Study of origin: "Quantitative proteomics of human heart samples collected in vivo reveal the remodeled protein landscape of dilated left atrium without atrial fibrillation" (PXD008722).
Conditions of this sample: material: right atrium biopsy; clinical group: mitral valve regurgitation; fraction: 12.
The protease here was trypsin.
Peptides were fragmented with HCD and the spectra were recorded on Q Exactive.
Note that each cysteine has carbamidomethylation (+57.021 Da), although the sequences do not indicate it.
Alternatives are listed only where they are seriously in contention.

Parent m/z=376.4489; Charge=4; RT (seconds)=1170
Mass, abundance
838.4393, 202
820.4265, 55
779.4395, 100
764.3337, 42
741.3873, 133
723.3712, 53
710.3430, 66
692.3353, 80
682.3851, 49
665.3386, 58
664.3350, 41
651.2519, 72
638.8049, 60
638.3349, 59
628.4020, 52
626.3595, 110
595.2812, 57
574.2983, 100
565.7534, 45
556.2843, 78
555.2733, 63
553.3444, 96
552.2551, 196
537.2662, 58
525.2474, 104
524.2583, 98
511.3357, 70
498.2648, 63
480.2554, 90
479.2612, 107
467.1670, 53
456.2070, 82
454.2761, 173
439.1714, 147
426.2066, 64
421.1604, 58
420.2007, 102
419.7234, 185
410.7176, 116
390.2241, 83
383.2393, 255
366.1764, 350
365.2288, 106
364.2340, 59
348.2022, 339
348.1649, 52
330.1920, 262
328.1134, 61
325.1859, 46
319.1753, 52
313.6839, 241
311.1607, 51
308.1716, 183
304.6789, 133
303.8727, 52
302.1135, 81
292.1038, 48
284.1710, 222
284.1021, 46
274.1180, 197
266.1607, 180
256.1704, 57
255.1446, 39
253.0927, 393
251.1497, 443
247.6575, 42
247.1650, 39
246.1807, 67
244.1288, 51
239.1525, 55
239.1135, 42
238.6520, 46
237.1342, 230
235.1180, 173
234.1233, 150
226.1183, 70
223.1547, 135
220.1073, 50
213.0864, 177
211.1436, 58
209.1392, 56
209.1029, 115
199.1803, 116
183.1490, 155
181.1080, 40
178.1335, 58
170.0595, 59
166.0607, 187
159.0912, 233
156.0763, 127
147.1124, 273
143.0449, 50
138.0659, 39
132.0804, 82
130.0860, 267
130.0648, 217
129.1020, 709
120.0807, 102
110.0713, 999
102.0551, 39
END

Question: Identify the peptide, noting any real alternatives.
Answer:
  ILHDWPDDKVHK, 99%

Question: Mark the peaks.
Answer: 110.0713: immonium H, 129.1020: y1-H2O, 130.0860: y1-NH3, 147.1124: y1, 159.0912: immonium W, 199.1803: a2, 247.6575: y4-NH3 2+, 256.1704: y4 2+, 266.1607: y2-H2O, 284.1710: y2, 304.6789: y5-H2O 2+, 313.6839: y5 2+, 328.1134: internal PDD, 364.2340: b3, 365.2288: y3-H2O, 366.1764: internal LHD, 383.2393: y3, 410.7176: y7-H2O 2+, 419.7234: y7 2+, 426.2066: y10 3+, 439.1714: internal HDW, 456.2070: internal PDDK, 479.2612: b4, 480.2554: internal DKVH, 511.3357: y4, 552.2551: b9-NH3 2+, 555.2733: internal PDDKV, 626.3595: y5, 638.8049: y10 2+, 665.3386: b5, 692.3353: internal PDDKVH, 723.3712: y6-H2O, 741.3873: y6, 820.4265: y7-H2O, 838.4393: y7

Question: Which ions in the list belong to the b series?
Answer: b3, b4 and b5.